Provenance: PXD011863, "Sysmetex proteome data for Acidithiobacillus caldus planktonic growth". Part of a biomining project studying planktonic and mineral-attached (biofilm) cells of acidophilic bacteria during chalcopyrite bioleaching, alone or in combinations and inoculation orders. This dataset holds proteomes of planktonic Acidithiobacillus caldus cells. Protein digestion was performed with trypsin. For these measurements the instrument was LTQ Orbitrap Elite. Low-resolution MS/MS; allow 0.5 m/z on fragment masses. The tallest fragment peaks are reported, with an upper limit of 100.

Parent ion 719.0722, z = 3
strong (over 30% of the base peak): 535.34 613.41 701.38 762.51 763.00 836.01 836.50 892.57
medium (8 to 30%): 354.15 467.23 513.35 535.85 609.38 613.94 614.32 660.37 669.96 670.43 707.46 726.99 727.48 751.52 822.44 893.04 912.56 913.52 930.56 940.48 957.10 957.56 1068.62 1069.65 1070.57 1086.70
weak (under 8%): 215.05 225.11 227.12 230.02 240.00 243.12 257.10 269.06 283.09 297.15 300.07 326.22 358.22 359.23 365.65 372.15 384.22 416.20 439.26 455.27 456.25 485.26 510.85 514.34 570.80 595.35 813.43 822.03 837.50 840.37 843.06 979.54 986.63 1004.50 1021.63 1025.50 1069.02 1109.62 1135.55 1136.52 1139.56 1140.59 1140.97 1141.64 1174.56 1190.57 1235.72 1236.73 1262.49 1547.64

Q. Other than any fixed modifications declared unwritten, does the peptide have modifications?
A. No modifications to list.

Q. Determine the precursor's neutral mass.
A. That works out to 2154.195 Da: (m/z − 1.00728) × 3.

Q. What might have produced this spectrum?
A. ELELFANLRPAQIFPQLR [confident]

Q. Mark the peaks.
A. y(3) 416.20 | y(4) 513.35 | y(4)++ 257.10 | y(5) 660.37 | y(9) 1069.65 | y(9)++ 535.34 | y(10)++ 613.41 | y(11)++ 669.96 | y(12)++ 726.99 | y(13)++ 762.51 | y(14)++ 836.01 | y(15)++ 892.57 | y(16)++ 957.10 | b(2) 243.12 | b(3) 372.15 | b(4) 485.26 | b(8) 930.56 | b(9) 1086.70 | b(14)++ 822.44 | b(3)-H2O 354.15 | b(4)-H2O 467.23 | b(8)-H2O 912.56 | b(8)-NH3 913.52 | b(9)-H2O 1068.62 | y(4) isotope 514.34 | y(9) isotope 1070.57

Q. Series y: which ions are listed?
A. y3, y4, y5, y9, y10, y11, y12, y13, y14, y15 and y16.

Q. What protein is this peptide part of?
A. 3-isopropylmalate dehydrogenase (leuB, A0A1E7YRG8), residues 97 to 114.

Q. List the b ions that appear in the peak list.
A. b2, b3, b4, b8, b9 and b14.